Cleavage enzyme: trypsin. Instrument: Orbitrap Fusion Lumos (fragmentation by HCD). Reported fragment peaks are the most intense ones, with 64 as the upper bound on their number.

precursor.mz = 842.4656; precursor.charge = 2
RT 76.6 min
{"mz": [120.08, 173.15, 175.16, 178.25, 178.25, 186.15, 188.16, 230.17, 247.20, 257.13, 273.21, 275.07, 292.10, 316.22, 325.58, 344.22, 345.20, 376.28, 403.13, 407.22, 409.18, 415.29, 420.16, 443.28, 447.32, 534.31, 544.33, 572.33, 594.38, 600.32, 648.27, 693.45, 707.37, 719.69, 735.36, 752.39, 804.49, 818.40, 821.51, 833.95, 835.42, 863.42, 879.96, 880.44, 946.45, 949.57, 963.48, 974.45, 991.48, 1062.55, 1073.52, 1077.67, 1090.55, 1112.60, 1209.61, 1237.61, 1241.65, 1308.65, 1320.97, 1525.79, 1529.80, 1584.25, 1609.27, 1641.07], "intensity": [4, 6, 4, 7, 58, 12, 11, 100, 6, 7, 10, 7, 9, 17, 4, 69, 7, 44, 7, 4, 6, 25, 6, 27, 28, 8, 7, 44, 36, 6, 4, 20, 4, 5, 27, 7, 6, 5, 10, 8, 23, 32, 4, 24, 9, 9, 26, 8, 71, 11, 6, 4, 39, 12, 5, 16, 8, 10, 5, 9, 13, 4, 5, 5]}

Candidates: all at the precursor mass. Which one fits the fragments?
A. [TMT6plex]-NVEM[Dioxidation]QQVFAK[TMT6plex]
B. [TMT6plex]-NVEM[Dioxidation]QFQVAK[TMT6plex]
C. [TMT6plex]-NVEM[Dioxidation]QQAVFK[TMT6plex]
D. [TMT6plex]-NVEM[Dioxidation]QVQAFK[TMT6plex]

Candidate A. Matched fragment ions of the b and y series: 17 for A, 13 for B, 13 for C and 13 for D.

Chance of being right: 0.90
Peaks accounted for: {"imm(F)": 120.08, "intact tag": 230.17, "QQ internal": 257.13, "M[Dioxidation]Q internal": 292.10, "a1": 316.22, "b1": 344.22, "y1": 376.28, "a2": 415.29, "M[Dioxidation]QQ internal": 420.16, "b2": 443.28, "y2": 447.32, "a3": 544.33, "b3": 572.33, "y3": 594.38, "y4": 693.45, "a4": 707.37, "b4": 735.36, "y5-NH3": 804.49, "y5": 821.51, "precursor-NH3++": 833.95, "a5": 835.42, "b5": 863.42, "y6": 949.57, "a6": 963.48, "b6-NH3": 974.45, "b6": 991.48, "a7": 1062.55, "b7-NH3": 1073.52, "b7": 1090.55, "y7": 1112.60, "a8": 1209.61, "b8": 1237.61, "y8": 1241.65, "b9": 1308.65}